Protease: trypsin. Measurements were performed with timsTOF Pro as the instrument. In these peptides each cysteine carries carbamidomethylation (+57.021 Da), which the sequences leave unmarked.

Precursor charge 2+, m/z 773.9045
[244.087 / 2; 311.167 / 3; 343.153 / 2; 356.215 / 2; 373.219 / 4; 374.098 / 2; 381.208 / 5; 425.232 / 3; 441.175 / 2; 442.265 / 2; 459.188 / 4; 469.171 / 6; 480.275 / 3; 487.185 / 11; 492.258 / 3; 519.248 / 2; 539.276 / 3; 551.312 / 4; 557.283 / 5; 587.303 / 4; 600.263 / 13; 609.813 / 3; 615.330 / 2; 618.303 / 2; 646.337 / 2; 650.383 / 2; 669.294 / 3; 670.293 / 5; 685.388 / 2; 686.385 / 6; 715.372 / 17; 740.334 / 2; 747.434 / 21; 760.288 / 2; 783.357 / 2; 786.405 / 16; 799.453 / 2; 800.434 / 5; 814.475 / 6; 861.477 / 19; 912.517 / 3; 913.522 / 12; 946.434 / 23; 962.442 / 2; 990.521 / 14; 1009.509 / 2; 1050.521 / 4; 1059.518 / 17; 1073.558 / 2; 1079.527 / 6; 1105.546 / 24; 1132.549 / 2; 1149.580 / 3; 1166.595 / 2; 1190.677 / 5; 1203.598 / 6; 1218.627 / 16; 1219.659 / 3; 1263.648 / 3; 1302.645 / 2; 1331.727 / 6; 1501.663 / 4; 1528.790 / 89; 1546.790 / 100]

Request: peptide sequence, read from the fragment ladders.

The precursor ion (m/z 773.9045, charge 2+) has a neutral mass of 1545.794 Da.

Here is the y series, read from the C-terminus and starting from water plus a proton (19.018):
y ion 381.208: +362.190 = an open gap
y ion 480.275: +99.067 = V
y ion 551.312: +71.037 = A
y ion 650.383: +99.071 = V
y ion 747.434: +97.051 = P
y ion 861.477: +114.043 = N
y ion 990.521: +129.044 = E
y ion 1105.546: +115.025 = D
y ion 1218.627: +113.081 = L/I
y ion 1331.727: +113.100 = L/I
Final y -> MH+: 215.07 = a mass that would fit N + T, or Q + S

b ladder, read from the N-terminal end, beginning with a proton (1.007):
b ion 442.265: +441.258 = an open gap
b ion 557.283: +115.018 = D
b ion 1166.595: +609.312 = an open gap
From the last b ion to the whole peptide (MH+, less water): 362.20 = an open gap

Reading, N- to C-terminus: [215.07 Da]LLDENPVAV[362.190 Da] (unresolved stretches are given as masses). L is written for L/I.

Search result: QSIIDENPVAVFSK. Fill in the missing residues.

215.07 = QS (calculated 215.091)
362.190 = FSK (calculated 362.195)
Its calculated mass is 1545.804 Da, and the precursor gives 1545.794.

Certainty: confident
Peak identities:
1546.790  parent+
1105.546  y10+
747.434  y7+
861.477  y8+
1218.627  y11+
990.521  y9+
1331.727  y12+
381.208  y3+
557.283  b5+
1050.521  b10-NH3+
551.312  y5+
311.167  b3-H2O+
609.813  y11++
425.232  b4-NH3+
480.275  y4+
539.276  b5-H2O+
669.294  b6-NH3+
1149.580  b11-NH3+
1166.595  b11+
442.265  b4+
650.383  y6+
783.357  b7-NH3+